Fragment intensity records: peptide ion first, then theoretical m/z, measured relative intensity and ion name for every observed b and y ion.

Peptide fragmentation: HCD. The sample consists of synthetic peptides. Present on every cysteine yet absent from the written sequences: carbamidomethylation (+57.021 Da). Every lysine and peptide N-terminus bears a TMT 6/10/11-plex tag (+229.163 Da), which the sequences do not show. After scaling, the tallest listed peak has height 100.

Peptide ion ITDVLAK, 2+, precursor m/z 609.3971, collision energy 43
343.254	31	b1
376.276	41	y1
444.302	12	b2
447.313	41	y2
559.329	100	b3
560.397	25	y3
658.397	36	b4
771.481	24	b5
774.492	11	y5
842.518	10	b6
875.540	24	y6

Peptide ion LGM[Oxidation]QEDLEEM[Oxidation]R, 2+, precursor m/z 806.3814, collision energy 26
175.119	26	y1
322.154	63	y2
343.254	43	b1
400.276	7	b2
451.197	28	y3
547.311	8	b3
580.240	3	y4
675.370	7	b4
693.324	100	y5
804.412	16	b5
808.351	13	y6
919.439	100	b6
937.393	5	y7
1032.523	15	b7
1065.452	6	y8
1161.566	37	b8
1269.509	19	y10
1290.609	61	b9
1437.644	10	b10

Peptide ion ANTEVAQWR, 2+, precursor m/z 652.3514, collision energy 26
175.119	100	y1
301.207	70	b1
361.198	19	y2
415.250	29	b2
489.257	8	y3
516.298	15	b3
560.294	20	y4
645.341	71	b4
659.362	52	y5
744.409	53	b5
788.405	13	y6
815.446	45	b6
889.453	15	y7
943.505	78	b7
1003.496	39	y8
1129.584	25	b8

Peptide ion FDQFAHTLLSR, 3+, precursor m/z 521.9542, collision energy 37
175.119	33	y1
262.151	9	y2
363.716	23	y6++
375.235	18	y3
377.239	10	b1
399.235	2	y7++
488.248	16	b6++
488.319	46	y4
492.266	58	b2
538.772	11	b7++
589.367	99	y5
595.314	4	b8++
620.324	100	b3
695.372	2	b10++
726.426	42	y6
767.393	50	b4
797.463	14	y7
838.430	49	b5
944.531	2	y8

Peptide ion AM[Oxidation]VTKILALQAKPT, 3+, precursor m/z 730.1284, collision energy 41
120.066	4	y1
217.118	62	y2
301.207	100	b1
448.243	16	b2
503.312	40	b5++
547.311	7	b3
559.854	40	b6++
574.376	56	y3
616.396	47	b7++
645.413	69	y4
648.359	5	b4
651.915	56	b8++
708.457	49	b9++
771.013	58	y10++
772.486	29	b10++
773.472	60	y5
808.005	11	b11++
821.537	13	y11++
871.071	16	y12++
886.556	45	y6
957.593	42	y7
1070.677	36	y8
1183.761	16	y9

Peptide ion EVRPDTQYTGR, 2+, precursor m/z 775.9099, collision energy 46
175.119	90	y1
232.140	22	y2
333.188	11	y3
359.213	100	b1
413.735	34	b5++
458.281	35	b2
464.258	9	b6++
528.288	8	b7++
596.807	10	y10++
614.382	7	b3
624.310	9	y5
725.358	78	y6
826.462	15	b5
840.385	9	y7
937.437	29	y8

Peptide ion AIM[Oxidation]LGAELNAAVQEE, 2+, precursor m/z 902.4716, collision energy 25
148.060	30	y1
277.103	25	y2
405.162	100	y3
414.291	10	b2
504.230	30	y4
561.327	15	b3
575.267	15	y5
674.411	30	b4
731.432	15	b5
760.347	15	y7
802.469	40	b6
931.512	55	b7
1044.596	60	b8
1158.639	50	b9
1229.676	40	b10
1300.713	75	b11
1399.782	85	b12